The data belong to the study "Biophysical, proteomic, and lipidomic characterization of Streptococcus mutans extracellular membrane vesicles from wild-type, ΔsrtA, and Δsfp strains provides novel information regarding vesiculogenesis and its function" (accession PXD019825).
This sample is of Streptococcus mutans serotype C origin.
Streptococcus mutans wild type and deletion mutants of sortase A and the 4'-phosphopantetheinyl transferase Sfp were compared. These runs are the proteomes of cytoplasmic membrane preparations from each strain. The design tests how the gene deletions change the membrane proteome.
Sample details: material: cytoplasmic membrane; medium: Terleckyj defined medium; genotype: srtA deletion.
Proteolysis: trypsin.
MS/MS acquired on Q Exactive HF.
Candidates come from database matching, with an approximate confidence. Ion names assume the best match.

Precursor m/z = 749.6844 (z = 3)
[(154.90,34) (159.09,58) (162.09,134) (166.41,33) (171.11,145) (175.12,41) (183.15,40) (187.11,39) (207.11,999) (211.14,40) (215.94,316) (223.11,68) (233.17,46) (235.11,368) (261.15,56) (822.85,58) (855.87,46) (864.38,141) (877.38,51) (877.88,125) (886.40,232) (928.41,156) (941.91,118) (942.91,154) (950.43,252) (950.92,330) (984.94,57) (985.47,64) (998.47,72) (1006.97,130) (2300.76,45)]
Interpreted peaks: 207.11 -> a2, 235.11 -> b2, 877.88 -> y15-NH3^2, 886.40 -> y15^2, 941.91 -> y17-NH3^2, 950.43 -> y17^2, 998.47 -> y18-NH3^2, 1006.97 -> y18^2
Peptide: AYLAGASAQYESEVVYHNM(ox)K (confidence 0.60) or another sequence or form (confidence 0.40)
Measured neutral mass: 2246.031 Da